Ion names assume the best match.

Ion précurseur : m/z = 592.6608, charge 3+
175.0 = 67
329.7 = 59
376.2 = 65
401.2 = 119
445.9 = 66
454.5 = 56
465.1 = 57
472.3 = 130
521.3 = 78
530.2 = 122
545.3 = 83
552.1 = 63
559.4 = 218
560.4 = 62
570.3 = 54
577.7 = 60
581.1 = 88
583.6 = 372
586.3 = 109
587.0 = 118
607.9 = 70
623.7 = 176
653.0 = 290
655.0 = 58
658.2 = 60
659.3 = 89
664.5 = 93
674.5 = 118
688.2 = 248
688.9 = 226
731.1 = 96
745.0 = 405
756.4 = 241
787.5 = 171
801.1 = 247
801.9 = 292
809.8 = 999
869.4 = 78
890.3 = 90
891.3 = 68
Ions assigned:
  175.0 y1 +R
  401.2 y3 +LL
  530.2 y4 +E
  659.3 y5 +E
  653.0 y11++
  472.3 b2 +[TMT6plex]-LE
  586.3 b3 +N
  756.4 b5 +LG
  869.4 b6 +I
  559.4 b8++ +PE[Cation:Na]
  623.7 b9++ +E
  688.2 b10++ +E
  745.0 b11++ +L
  801.9 b12++ +L
Ranked matches:
- [TMT6plex]-LENLGIPEEELLR plus a sodium ion in place of a proton (+21.982 Da), site not determined (90%)
Protein: Protein Dr1 (DR1, Q01658)
Organism: Homo sapiens
Observed mass: 1774.961 Da

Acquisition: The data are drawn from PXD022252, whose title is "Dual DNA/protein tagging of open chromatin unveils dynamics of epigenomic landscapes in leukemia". This sample is of Homo sapiens origin. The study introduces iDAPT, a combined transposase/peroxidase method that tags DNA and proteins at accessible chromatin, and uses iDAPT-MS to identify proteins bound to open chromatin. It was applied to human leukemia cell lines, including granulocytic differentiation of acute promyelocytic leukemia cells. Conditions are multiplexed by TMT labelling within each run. Digestion was done with trypsin. The spectra come from LTQ Orbitrap, and fragmentation was by CID. Fragment tolerance: 0.5 m/z.